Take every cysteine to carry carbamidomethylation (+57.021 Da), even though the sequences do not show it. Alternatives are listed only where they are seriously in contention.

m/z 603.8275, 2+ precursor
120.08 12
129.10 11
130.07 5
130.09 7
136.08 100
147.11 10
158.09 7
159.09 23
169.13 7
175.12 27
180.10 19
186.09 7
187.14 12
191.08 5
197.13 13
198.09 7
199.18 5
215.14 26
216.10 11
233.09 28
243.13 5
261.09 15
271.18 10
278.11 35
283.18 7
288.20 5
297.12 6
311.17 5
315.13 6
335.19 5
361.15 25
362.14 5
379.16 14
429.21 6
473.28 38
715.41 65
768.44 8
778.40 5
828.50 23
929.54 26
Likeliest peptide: YNTLIEGQLR
Assignment confidence: almost certain
Modifications: none
Elemental formula: C53H87N15O17
Precursor mass error: +0.0 ppm
Explained intensity: 73%
Fragment ions: 136.08 Y immonium; 158.09 y1-NH3; 175.12 y1; 186.09 internal GQ; 187.14 internal TL-CO; 197.13 internal TL-H2O; 198.09 internal NT-H2O; 215.14 internal TL; 216.10 internal NT; 243.13 internal IE; 261.09 b2-NH3; 271.18 y2-NH3; 278.11 b2; 288.20 y2; 297.12 internal EGQ-H2O; 315.13 internal EGQ; 361.15 b3-H2O; 379.16 b3; 473.28 y4; 715.41 y6; 828.50 y7; 929.54 y8

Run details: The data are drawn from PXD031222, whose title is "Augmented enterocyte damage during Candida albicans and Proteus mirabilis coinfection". Species listed for the study: Candida albicans and Proteus mirabilis HI4320. Experimental condition: strain: HI4320; medium: KBM cell culture medium; treatment: none (unconditioned medium); time: 5 h. The protease here was trypsin. Run on Q Exactive HF.